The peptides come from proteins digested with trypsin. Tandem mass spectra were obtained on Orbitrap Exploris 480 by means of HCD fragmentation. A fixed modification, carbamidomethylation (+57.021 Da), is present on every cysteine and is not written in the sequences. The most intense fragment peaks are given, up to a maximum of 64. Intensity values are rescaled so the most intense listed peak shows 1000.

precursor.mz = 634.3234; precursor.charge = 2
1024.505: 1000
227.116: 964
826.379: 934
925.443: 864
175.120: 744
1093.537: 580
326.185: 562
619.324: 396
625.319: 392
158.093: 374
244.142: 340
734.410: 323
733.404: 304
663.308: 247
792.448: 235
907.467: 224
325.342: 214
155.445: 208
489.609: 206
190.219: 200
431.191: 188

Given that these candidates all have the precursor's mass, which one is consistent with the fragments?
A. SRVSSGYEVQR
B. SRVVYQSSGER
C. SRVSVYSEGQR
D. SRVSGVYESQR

B - SRVVYQSSGER.

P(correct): 99%
Fragment ions: y1-NH3 (158.09) | y1 (175.12) | b2-NH3 (227.12) | b2 (244.14) | b3-NH3 (326.19) | y4-NH3 (431.19) | parent-H2O^2+ (625.32) | y6 (663.31) | b6 (733.40) | y7 (826.38) | b8 (907.47) | y8 (925.44) | y9 (1024.51) | b10 (1093.54)